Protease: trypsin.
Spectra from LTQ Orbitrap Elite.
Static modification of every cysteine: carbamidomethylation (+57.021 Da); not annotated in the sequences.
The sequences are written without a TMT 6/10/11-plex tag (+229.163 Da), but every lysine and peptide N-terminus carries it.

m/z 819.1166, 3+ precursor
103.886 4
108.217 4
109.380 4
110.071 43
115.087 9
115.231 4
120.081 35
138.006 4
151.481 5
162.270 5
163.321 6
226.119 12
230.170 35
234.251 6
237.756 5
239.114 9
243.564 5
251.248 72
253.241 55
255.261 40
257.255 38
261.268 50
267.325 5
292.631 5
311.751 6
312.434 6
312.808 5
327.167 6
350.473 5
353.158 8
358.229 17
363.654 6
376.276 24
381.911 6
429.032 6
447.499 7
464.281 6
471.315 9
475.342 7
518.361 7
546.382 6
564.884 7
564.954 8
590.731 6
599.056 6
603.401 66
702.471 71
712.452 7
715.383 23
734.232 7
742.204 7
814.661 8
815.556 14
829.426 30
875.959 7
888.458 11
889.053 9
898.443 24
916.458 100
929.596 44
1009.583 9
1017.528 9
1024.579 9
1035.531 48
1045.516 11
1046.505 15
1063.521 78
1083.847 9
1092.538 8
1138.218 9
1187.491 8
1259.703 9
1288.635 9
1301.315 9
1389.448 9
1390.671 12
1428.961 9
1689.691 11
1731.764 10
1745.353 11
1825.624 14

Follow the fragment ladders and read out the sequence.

Charge 3+ and m/z 819.1166 put the neutral mass of the precursor at 2454.328 Da.

y ions, from the C-terminus, starting at water plus a proton (19.018):
y1 376.276: +357.258 = K(+229.16)
y2 475.342: +99.066 = V
y3 546.382: +71.040 = A
y4 603.401: +57.019 = G
y5 702.471: +99.070 = V
y6 815.556: +113.085 = L/I
y7 929.596: +114.040 = N
From the last y ion to the whole peptide (MH+): 1525.74 = a gap, left open

Starting from a proton (1.007), the b series reads from the N-terminus:
b1 358.229: +357.222 = Q with the terminal +229.16
b2 471.315: +113.086 = L/I
b4 715.383: +244.068 = a gap that could be D + E
b5 829.426: +114.043 = N
b6 916.458: +87.032 = S
b7 1063.521: +147.063 = F
b9 1288.635: +225.114 = a gap that could be P + Q

b 1288.635 plus y 929.596 differs from the neutral mass plus two protons by 238.11 = a gap that could be H + T

From these steps alone: QL<244.068>NSF<225.114><238.11>NLVGAVK. Any L could be I.

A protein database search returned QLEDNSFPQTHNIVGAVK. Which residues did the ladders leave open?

244.068 Da is ED, whose residues add up to 244.070.
225.114 Da is PQ, whose residues add up to 225.111.
238.11 Da is TH, whose residues add up to 238.107.
The peptide's calculated mass is 2454.327 Da.

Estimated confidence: almost certain
Matched peaks: 376.276 -> y1; 475.342 -> y2; 546.382 -> y3; 603.401 -> y4; 702.471 -> y5; 815.556 -> y6; 929.596 -> y7; 358.229 -> b1; 471.315 -> b2; 715.383 -> b4; 829.426 -> b5; 916.458 -> b6; 1063.521 -> b7; 1288.635 -> b9; 898.443 -> b6-H2O; 1045.516 -> b7-H2O; 1046.505 -> b7-NH3; 888.458 -> a6; 1035.531 -> a7; 226.119 -> int. PQ; 239.114 -> int. TH; 327.167 -> int. PQT; 353.158 -> int. THN; 110.071 -> Imm-H; 120.081 -> Imm-F; 230.170 -> cleaved tag